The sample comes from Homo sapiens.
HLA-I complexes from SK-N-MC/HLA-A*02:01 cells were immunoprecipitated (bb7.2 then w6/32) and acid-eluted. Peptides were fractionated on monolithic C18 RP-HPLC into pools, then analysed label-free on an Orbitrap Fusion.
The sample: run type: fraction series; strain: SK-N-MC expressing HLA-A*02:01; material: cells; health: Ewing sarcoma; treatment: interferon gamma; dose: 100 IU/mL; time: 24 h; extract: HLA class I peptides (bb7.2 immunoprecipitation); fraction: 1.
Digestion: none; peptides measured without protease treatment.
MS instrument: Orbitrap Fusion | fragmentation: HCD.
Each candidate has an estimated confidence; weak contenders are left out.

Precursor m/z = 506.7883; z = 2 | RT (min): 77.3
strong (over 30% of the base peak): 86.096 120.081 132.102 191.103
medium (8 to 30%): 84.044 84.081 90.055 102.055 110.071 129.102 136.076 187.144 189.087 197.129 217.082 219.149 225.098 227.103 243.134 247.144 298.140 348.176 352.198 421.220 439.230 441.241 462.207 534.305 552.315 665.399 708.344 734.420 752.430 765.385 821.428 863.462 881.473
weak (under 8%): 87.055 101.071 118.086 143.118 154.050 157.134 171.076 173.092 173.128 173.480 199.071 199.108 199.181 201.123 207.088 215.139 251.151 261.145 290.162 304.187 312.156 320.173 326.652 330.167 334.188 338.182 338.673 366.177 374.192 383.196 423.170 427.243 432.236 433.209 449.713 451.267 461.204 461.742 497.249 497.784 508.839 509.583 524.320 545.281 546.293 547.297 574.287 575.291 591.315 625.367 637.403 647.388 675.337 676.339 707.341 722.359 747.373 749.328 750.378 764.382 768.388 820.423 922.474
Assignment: TLHSLISEL (very high, 99%)
PTMs: none; Mass error: +2.0 ppm; Intensity explained: 58%; Cleavages seen: 7 of 8; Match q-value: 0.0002; Protein match: Alpha-1,3-mannosyl-glycoprotein 4-beta-N-acetylglucosaminyltransferase B (MGAT4B, Q9UQ53); Protein positions: 162-170; Organism: Homo sapiens; Observed mass: 1011.562 Da; Residues the ladder does not order: T1-L2
Peak assignments: 84.044 [immonium E-H2O]; 86.096 [immonium L/I]; 102.055 [immonium E]; 110.071 [immonium H]; 132.102 [y(1)]; 173.128 [internal SL-CO]; 187.144 [a(2)]; 189.087 [internal SE-CO]; 197.129 [b(2)-H2O]; 199.071 [internal SE-H2O]; 201.123 [internal SL]; 207.088 [internal HS-H2O]; 215.139 [b(2)]; 217.082 [internal SE]; 225.098 [internal HS]; 243.134 [y(2)-H2O]; 251.151 [internal LH]; 261.145 [y(2)]; 320.173 [internal LHS-H2O]; 330.167 [y(3)-H2O]; 334.188 [b(3)-H2O]; 338.182 [internal LHS]; 348.176 [y(3)]; 352.198 [b(3)]; 421.220 [b(4)-H2O]; 432.236 [b(8)-H2O^2]; 439.230 [b(4)]; 441.241 [b(8)^2]; 451.267 [internal LHSL]; 497.784 [precursor-H2O^2]; 524.320 [a(5)]; 534.305 [b(5)-H2O]; 552.315 [b(5)]; 637.403 [a(6)]; 647.388 [b(6)-H2O]; 665.399 [b(6)]; 734.420 [b(7)-H2O]; 752.430 [b(7)]; 863.462 [b(8)-H2O]; 881.473 [b(8)]